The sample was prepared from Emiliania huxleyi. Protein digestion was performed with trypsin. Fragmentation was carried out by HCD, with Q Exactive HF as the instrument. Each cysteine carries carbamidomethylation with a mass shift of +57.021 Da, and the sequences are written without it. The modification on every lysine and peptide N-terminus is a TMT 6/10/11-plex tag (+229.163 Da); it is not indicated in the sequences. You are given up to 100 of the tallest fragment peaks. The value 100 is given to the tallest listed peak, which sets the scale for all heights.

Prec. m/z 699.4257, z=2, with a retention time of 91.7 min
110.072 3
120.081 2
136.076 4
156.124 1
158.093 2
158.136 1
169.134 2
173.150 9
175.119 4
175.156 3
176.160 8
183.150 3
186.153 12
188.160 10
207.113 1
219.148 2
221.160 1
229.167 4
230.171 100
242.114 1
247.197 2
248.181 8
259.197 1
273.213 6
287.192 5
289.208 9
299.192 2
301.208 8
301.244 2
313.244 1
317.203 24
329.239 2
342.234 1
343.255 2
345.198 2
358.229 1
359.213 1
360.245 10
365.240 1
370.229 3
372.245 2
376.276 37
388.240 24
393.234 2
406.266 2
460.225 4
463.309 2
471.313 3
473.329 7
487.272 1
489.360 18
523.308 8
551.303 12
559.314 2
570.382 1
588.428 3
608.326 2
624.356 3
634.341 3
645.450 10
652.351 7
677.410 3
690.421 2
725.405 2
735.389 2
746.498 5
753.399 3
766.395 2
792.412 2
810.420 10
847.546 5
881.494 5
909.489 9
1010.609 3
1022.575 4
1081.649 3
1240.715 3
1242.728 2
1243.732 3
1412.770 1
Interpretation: SAYTTGVLK
Conf.: 0.99
PTMs: only the fixed ones | Formula: C58[13C]8H110N12[15N]2O18 | Mass error: +2.6 ppm | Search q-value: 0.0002
Peak annotations: imm. Y 136.08 | tag ion 230.17 | a1 289.21 | b1 317.20 | a2 360.25 | y5-NH3 2+ 365.24 | b2-H2O 370.23 | y1 376.28 | b2 388.24 | y2 489.36 | a3 523.31 | b3 551.30 | y3 588.43 | a4 624.36 | b4-H2O 634.34 | y4 645.45 | b4 652.35 | precursor-H2O 2+ 690.42 | a5 725.41 | b5-H2O 735.39 | y5 746.50 | b5 753.40 | b6-H2O 792.41 | b6 810.42 | y6 847.55 | a7 881.49 | b7 909.49 | y7 1010.61 | b8 1022.58 | y8 1081.65